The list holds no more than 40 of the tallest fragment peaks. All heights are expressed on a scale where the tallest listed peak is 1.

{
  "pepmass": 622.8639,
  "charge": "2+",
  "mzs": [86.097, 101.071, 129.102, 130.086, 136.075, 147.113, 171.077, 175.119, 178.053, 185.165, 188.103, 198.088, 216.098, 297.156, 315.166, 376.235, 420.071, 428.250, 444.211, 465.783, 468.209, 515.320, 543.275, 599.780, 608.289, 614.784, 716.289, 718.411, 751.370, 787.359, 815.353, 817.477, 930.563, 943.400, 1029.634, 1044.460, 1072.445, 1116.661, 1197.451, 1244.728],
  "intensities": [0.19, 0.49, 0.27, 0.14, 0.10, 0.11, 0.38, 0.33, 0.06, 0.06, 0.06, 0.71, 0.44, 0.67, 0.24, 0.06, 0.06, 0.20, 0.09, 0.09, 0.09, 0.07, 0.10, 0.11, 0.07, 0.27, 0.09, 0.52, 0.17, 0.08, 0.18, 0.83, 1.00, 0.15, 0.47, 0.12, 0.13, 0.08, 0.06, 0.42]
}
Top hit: [Carbamidomethyl]-ASVIVSDQLKK (more likely than not, 75%)
Observed mass: 1243.713 Da
Ion assignments:
930.56	y8+
817.48	y7+
198.09	b2-H2O+
297.16	b3-H2O+
718.41	y6+
101.07	a1+
1029.63	y9+
216.10	b2+
1244.73	precursor+
129.10	y1-H2O+
315.17	b3+
428.25	b4+
86.10	immonium L/I
130.09	y1-NH3+
147.11	y1+
465.78	y8++
444.21	int. SDQL
1116.66	y10+
515.32	y9++
188.10	a2+

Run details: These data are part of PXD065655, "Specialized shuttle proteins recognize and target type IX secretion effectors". Species: Flavobacterium johnsoniae. Experimental condition: strain: CJ1827 (streptomycin-resistant derivative of ATCC 17061); material: cell lysate; medium: Casitone Yeast Extract (CYE); extract: anti-GFP co-immunoprecipitation after DSSO cross-linking. Cleaved with trypsin. MS used: Q Exactive Plus. Where isotope peaks gave a fragment's charge, it was converted to its singly charged m/z.